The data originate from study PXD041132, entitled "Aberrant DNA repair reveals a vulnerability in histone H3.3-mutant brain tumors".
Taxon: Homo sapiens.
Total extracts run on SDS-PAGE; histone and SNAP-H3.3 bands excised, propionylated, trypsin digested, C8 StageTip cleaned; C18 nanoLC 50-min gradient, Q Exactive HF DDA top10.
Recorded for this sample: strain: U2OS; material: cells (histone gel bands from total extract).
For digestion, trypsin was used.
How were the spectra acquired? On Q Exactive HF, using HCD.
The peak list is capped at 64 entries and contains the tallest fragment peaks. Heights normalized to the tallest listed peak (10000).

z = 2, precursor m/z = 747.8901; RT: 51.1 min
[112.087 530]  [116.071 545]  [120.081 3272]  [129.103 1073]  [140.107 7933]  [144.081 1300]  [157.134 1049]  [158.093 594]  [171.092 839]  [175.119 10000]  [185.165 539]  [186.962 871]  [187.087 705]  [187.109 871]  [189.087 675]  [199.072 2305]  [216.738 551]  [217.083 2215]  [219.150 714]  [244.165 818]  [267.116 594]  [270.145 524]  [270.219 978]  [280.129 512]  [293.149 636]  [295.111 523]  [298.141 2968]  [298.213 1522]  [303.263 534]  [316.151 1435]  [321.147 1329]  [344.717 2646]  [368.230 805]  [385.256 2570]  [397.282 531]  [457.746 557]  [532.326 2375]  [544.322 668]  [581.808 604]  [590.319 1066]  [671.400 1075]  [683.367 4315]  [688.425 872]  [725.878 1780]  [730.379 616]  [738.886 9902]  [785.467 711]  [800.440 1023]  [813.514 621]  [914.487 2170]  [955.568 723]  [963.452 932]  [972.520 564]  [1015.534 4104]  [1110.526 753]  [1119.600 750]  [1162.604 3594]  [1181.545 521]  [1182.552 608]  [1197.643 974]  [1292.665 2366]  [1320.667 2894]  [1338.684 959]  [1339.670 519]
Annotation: 112.09: imm(R-NH3) | 120.08: imm(F) | 158.09: y1-NH3 | 175.12: y1 | 187.11: internal SV | 189.09: a2 | 199.07: b2-H2O | 217.08: b2 | 298.14: b3-H2O | 316.15: b3 | 368.23: y3-NH3 | 385.26: y3 | 457.75: y7-NH3++ | 532.33: y4 | 581.81: y9-NH3++ | 590.32: y9++ | 671.40: y5-NH3 | 683.37: y11++ | 688.43: y5 | 738.89: p-H2O++ | 800.44: y6-NH3 | 914.49: y7-NH3 | 963.45: b8 | 1015.53: y8-NH3 | 1110.53: b9 | 1162.60: y9-NH3 | 1292.67: a11 | 1320.67: b11
What it could be:
#1 ESVFTNERFPLR | 0.99
Mods: none | Formula: C67H103N19O20 | Monoisotopic mass: 1493.7627 Da | Precursor error: +2.0 ppm | Matched intensity: 64% | Cleavages seen: 7 of 11 | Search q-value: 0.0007 | Taxon: Homo sapiens | Order taken from the database: F4-E7, P10-L11